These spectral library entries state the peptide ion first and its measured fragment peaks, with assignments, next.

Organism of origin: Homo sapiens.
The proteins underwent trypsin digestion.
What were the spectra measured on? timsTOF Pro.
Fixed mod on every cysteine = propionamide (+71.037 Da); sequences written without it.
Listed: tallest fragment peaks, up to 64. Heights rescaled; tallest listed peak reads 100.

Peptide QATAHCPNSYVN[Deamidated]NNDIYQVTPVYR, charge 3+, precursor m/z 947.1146
<peaks>
267.66 5
338.18 11 [y2]
344.11 5
459.15 6 [internal N[Deamidated]NND]
491.21 6 [b9 2+]
491.23 5 [b5-H2O]
512.27 4
513.78 6
514.28 4
534.30 100 [y4]
536.30 5
558.22 5
558.75 9
563.74 8 [b10-H2O 2+]
572.75 6 [b10 2+]
591.28 5
591.33 4
613.78 5
622.29 4 [b11 2+]
622.79 6 [b11 2+ M+1]
635.35 91 [y5]
672.29 6
679.79 4 [b12 2+]
683.31 5
684.30 5
734.42 45 [y6]
736.82 10 [b13 2+]
741.37 5 [y12 2+]
784.69 4
785.82 5
794.35 8
799.38 4
842.83 7 [b15-NH3 2+]
851.35 17 [b15 2+]
851.38 6
851.86 28 [b15 2+ M+1]
862.48 50 [y7]
893.89 5
899.37 14 [b16-NH3 2+]
907.89 18 [b16 2+]
908.39 26 [b16 2+ M+1]
936.09 4
941.44 10 [precursor-NH3 3+]
950.17 6
964.39 6 [b9-NH3]
981.42 10 [b9]
981.48 4
989.42 10 [b17 2+]
1025.54 61 [y8]
1036.53 5
1039.95 5
1045.44 5
1053.96 8
1064.47 4
1094.98 7
1102.98 18 [b19 2+]
1138.62 5 [y9]
1144.49 7 [b10]
1145.00 14 [b20-NH3 2+]
1153.51 7 [b20 2+]
1154.01 23
1243.55 5 [b11]
1245.56 7
1358.58 4 [b12]
</peaks>
ID confidence: 0.90
Other possibilities: QATAHCPNSYVNN[Deamidated]NDIYQVTPVYR - 0.05

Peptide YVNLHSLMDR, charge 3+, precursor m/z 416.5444
<peaks>
214.12 3
235.15 4 [a2]
263.14 5 [b2]
267.12 11
284.15 4
291.64 3
293.03 3
297.13 3
312.86 3
332.17 4
338.18 4
344.17 4
347.14 3
347.18 7
348.16 3
361.20 4
365.16 3
365.20 8
370.69 4 [y6-H2O 2+]
371.18 3 [y6-NH3 2+]
376.17 3
379.69 15 [y6 2+]
385.14 5
397.15 3
401.22 3
404.16 6 [y3-NH3]
418.22 3
421.19 15 [y3]
427.22 3 [y7-H2O 2+]
427.72 4 [y7-NH3 2+]
432.72 4
436.23 3 [y7 2+]
441.23 3
441.72 4
447.26 5
468.22 3
476.23 5
484.74 9 [y8-NH3 2+]
489.18 4
493.25 5 [y8 2+]
530.27 3
534.27 22 [y4]
543.28 9
545.31 3
557.23 3
560.26 3
566.24 3
604.28 3 [y5-NH3]
618.31 3
621.30 100 [y5]
626.25 3
631.29 6
672.33 14
740.34 5 [y6-H2O]
740.37 4
742.37 3
743.37 7
744.38 3
745.38 8
758.36 46 [y6]
768.34 4
811.38 3
871.45 4 [y7]
890.44 6
</peaks>
ID confidence: 0.99

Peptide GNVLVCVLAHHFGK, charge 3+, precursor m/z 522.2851
<peaks>
205.10 13
246.13 16
268.17 20
271.14 25 [b3]
274.12 26
282.18 26
339.20 23
345.18 14
381.25 25
387.21 37
402.24 11
405.23 14 [y7 2+]
406.69 11
423.20 11
439.24 12
458.26 12
470.25 12 [y4-H2O]
470.78 16
475.29 29
488.26 59 [y4]
510.94 12
518.22 11
518.24 15
518.76 11
532.78 21
533.78 17
541.78 71 [y9 2+]
542.77 13
544.30 11
553.30 11
557.31 11
558.31 14
576.33 43
576.35 11
591.32 62 [y10 2+]
591.82 63 [y10 2+ M+1]
595.30 12
599.35 23
606.32 41
607.31 17
616.27 12
624.39 11
624.84 11
625.31 15
625.33 43 [y5]
647.86 33 [y11 2+]
648.86 58
658.80 11
666.39 13
670.36 12
675.40 51
679.36 18
696.36 52 [y6]
697.39 18 [y12 2+]
698.39 22
733.36 12
791.42 13
793.38 25
794.40 17
809.45 100 [y7]
831.42 13
908.52 37 [y8]
1082.57 32 [y9]
1083.57 35 [y9 M+1]
</peaks>
ID confidence: 0.99

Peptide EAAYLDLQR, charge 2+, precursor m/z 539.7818
<peaks>
254.11 3 [b3-H2O]
272.12 3 [b3]
272.18 6
273.17 4
284.19 3
303.18 3 [y2]
323.17 3
359.20 4
382.21 4
392.16 3
416.26 36 [y3]
448.22 10
463.22 6
475.73 3
475.76 4
477.24 3
487.30 3
504.75 3
514.23 3
514.26 4 [y4-NH3]
531.29 68 [y4]
535.25 24
546.29 3
556.30 3
572.30 3
592.30 4
602.35 4
605.33 3
627.35 5 [y5-NH3]
632.27 6
634.34 11
638.32 19
644.31 3
644.37 100 [y5]
649.29 56
655.32 4
660.27 5
664.34 6
699.41 3
705.37 4
708.38 12
726.35 4
727.37 3
728.43 3
762.37 4
779.34 5
786.45 15
796.36 53
807.43 54 [y6]
812.43 6
840.40 7
854.49 8
875.45 5
878.47 37 [y7]
909.44 12
911.43 5
914.51 5
949.44 4
949.51 4 [y8]
950.51 4 [y8 M+1]
966.43 3
966.46 29
975.44 3
980.53 5
</peaks>
ID confidence: 0.99

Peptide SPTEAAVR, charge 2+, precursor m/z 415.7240
<peaks>
221.11 5
231.10 2
239.11 4
249.10 6
250.08 2
257.16 4 [y2-NH3]
267.11 6
268.12 4
271.19 2
274.19 6 [y2]
283.14 2
286.14 3 [b3]
288.20 2
302.14 3 [internal TEA]
310.14 4
325.22 2
328.19 3 [y3-NH3]
336.17 3
345.23 7 [y3]
352.18 2
360.71 3
367.25 4
368.23 10
372.21 3 [y7 2+]
372.70 3
379.16 6
380.14 8
380.16 2
385.26 42
397.17 6 [b4-H2O]
398.15 10
399.16 5
399.24 3
419.21 5
420.20 2
470.23 3 [internal PTEAA]
487.28 3
505.28 3
508.20 10
522.31 19
527.21 2
527.29 4 [y5-H2O]
545.31 45 [y5]
547.31 3
572.28 2
581.31 3
584.31 3
589.36 2
602.33 6
605.36 3
607.34 2
623.36 14
628.34 14 [y6-H2O]
630.35 5
638.33 3
646.35 100 [y6]
656.34 12 [b7]
702.40 3
703.39 6
718.41 2
720.42 23
722.43 2
743.37 3
743.41 7 [y7]
</peaks>
ID confidence: 0.99